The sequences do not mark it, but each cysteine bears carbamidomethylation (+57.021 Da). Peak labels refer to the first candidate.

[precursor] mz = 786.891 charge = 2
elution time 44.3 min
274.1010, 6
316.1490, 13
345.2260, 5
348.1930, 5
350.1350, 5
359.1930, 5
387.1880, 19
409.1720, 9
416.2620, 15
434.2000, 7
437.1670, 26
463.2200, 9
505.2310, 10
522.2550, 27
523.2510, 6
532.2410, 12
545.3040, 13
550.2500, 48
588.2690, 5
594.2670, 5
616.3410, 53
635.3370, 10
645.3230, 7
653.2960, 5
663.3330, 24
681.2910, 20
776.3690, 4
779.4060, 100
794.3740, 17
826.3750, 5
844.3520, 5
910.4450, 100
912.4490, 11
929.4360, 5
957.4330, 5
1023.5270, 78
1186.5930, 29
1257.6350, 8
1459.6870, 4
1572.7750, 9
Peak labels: 910.4450: y8+ | 779.4060: y7+ | 1023.5270: y9+ | 616.3410: y6+ | 550.2500: b5+ | 1186.5930: y10+ | 522.2550: a5+ | 437.1670: internal SDAY | 663.3330: b6+ | 387.1880: b4+ | 794.3740: b7+ | 416.2620: y4+ | 316.1490: b3+ | 545.3040: y5+ | 532.2410: b5-H2O+ | 635.3370: a6+ | 1572.7750: precursor+ | 463.2200: internal DAYL | 1257.6350: y11+ | 645.3230: b6-H2O+ | 274.1010: internal SDA | 348.1930: internal AYL | 957.4330: b8+ | 345.2260: y3+ | 350.1350: internal DAY | 359.1930: a4+ | 1459.6870: y13+ | 776.3690: b7-H2O+
Possible sequences:
1. ISDAYLMYAEAAVR, 99%
Theoretical neutral mass: 1571.7654 Da
Share of listed intensity explained: 88%
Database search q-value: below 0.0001
Order taken from the database: S2-D3, A12-R14

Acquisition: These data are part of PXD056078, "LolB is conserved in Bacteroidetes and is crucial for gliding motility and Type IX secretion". The sample material stems from Flavobacterium johnsoniae. Protease for the digest: trypsin. MS/MS acquired on timsTOF Pro.